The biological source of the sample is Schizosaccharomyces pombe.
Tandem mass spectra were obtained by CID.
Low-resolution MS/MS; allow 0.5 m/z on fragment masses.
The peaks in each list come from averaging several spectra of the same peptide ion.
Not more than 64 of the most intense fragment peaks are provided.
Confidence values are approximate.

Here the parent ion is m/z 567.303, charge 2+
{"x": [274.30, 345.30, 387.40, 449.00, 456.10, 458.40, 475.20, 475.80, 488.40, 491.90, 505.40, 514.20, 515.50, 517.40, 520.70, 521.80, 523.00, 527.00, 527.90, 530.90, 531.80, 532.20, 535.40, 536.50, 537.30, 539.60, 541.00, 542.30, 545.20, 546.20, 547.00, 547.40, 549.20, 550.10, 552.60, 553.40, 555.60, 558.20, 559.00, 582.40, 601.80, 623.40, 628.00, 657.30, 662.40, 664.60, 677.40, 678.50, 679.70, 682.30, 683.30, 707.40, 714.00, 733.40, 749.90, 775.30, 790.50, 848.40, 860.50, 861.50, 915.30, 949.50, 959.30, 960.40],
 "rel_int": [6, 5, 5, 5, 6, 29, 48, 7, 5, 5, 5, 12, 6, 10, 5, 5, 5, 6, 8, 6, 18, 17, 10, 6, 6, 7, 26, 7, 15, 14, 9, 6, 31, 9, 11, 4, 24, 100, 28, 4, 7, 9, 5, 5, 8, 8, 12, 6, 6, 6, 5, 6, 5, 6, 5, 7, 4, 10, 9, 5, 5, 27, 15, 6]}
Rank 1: AITDAM[Oxidation]QIVR, confident, 99%
Formula: C47H84N14O16S
Theoretical neutral mass: 1132.5910 Da
Source protein: Putative cargo-transport protein ypp1 (ypp1, O94441)
Protein's organism: Schizosaccharomyces pombe
Order taken from the database: M6-Q7, V9-R10
Labelled peaks:
mz,ion
558.20,precursor-H2O²⁺
475.20,y8²⁺
949.50,y8
531.80,y9²⁺
848.40,y7
860.50,b8
662.40,y5
733.40,y6
274.30,y2
387.40,y3
861.50,b8 13C